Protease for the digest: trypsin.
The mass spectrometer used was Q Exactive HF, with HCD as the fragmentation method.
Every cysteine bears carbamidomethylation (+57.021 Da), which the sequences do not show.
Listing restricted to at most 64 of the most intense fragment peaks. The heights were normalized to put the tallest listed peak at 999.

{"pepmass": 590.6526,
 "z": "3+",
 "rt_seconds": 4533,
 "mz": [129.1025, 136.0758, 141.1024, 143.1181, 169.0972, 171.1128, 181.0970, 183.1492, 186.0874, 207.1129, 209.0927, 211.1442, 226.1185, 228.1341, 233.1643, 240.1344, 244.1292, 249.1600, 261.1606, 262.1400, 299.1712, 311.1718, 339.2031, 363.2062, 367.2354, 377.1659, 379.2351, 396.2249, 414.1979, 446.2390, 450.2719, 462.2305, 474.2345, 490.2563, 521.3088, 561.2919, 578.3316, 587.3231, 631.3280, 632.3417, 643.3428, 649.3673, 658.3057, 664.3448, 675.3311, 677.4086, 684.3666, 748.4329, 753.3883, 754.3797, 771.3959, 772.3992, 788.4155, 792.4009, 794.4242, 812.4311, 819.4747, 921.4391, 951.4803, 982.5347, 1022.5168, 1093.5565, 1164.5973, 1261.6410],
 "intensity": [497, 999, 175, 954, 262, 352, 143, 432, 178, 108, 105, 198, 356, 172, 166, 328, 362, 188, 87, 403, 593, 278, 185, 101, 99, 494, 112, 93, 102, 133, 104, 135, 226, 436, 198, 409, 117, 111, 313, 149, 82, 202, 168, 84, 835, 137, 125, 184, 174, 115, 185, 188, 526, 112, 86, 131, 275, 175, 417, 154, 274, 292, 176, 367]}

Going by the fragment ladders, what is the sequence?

The precursor ion (m/z 590.6526, charge 3+) has a neutral mass of 1768.936 Da.

y fragments, read from the C-terminus, starting with one water and one proton (19.018):
y2 262.1400: +243.1222 = a gap that may be D + K, or R + S (this step gives no order)
y3 377.1659: +115.0259 = D
y4 490.2563: +113.0904 = L/I
y5 561.2919: +71.0356 = A
y6 675.3311: +114.0392 = N
y7 788.4155: +113.0844 = L/I
y8 951.4803: +163.0648 = Y
y9 1022.5168: +71.0365 = A
y10 1093.5565: +71.0397 = A
y11 1164.5973: +71.0408 = A
y12 1261.6410: +97.0437 = P
MH+ - last y ion: 508.30 = a gap that this step does not resolve

b series, N-terminal residue first, counted from a proton (1.007):
b2 171.1128: +170.1055 = a gap that may be A + V, or G + L/I (this step gives no order)
b3 299.1712: +128.0584 = Q
b4 396.2249: +97.0537 = P
b? 677.4086: +281.1837 = a gap that this step does not resolve
b? 748.4329: +71.0243 = A
b? 819.4747: +71.0418 = A
b? 982.5347: +163.0600 = Y

From b 396.2249, y 1261.6410 and the neutral mass: 113.08 = L/I

The steps fix <gap 170.1055>QPLPAAAYLNALD<gap 243.1222>, where a mass stands for residues that they leave open. L is written for L/I.

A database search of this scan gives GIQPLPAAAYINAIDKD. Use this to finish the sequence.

GI accounts for the 170.1055 gap (calc. 170.106).
KD accounts for the 243.1222 gap (calc. 243.122).
Total: 1768.936 Da calculated, 1768.936 Da from the precursor.

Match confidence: 99%
Marked peaks: 136.0758 -> immonium Y | 143.1181 -> a2 | 675.3311 -> y6 | 299.1712 -> b3 | 788.4155 -> y7 | 377.1659 -> y3 | 490.2563 -> y4 | 183.1492 -> int PL-CO | 951.4803 -> y8 | 561.2919 -> y5 | 262.1400 -> y2 | 1261.6410 -> y12 | 244.1292 -> y2-H2O | 226.1185 -> int QP | 171.1128 -> b2 | 240.1344 -> int PAA | 631.3280 -> y12^2 | 1093.5565 -> y10 | 311.1718 -> int PAAA | 819.4747 -> b9 | 1022.5168 -> y9 | 169.0972 -> int PA | 474.2345 -> int PAAAY | 211.1442 -> int PL | 521.3088 -> int PLPAAA | 771.3959 -> y7-NH3 | 339.2031 -> int IQP | 748.4329 -> b8 | 186.0874 -> int NA | 1164.5973 -> y11 | 141.1024 -> int PA-CO | 228.1341 -> int IN | 658.3057 -> y6-NH3 | 982.5347 -> b10 | 677.4086 -> b7 | 379.2351 -> int PLPA | 587.3231 -> int PAAAYI | 450.2719 -> int PLPAA | 414.1979 -> int NAID | 396.2249 -> b4